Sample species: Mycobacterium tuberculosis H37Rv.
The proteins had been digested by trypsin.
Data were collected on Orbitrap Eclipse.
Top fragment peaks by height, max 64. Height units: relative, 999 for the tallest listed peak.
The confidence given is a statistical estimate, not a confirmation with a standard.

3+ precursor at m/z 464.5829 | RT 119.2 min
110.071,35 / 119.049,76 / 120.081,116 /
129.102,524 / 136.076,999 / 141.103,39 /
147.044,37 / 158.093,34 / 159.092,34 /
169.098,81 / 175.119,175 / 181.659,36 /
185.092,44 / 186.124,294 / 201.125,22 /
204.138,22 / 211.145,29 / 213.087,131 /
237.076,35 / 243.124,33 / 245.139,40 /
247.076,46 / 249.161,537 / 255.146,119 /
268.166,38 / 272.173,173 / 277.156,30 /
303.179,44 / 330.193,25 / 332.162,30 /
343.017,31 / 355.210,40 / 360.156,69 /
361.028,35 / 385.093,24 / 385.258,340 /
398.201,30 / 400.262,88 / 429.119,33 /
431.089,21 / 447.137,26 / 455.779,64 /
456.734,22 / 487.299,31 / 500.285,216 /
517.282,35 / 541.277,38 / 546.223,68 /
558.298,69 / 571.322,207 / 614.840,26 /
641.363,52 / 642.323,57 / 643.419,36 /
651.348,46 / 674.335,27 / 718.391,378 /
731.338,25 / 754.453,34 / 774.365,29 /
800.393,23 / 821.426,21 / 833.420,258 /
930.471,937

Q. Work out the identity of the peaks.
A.
- y1 +R, 175.119
- y2 +P, 272.173
- y3 +L, 385.258
- y4 +D, 500.285
- y5 +A, 571.322
- y6 +F, 718.391
- y7 +D, 833.420
- y8 +P, 930.471
- y10++ +GK, 558.298
- y11++ +I, 614.840
- b2 +YI, 277.156
- b7, 821.426
- y1-NH3, 158.093
- y2-NH3, 255.146
- y8-H2O++, 456.734
- a2, 249.161
- int PD-CO, 185.092
- int GK, 186.124
- int LP, 211.145
- int PD, 213.087
- int PDF, 360.156
- int PDFAD, 546.223
- imm(F), 120.081
- imm(Y), 136.076

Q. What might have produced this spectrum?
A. YIGKPDFADLPR
Reliability: 0.99

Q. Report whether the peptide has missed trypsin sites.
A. There are none.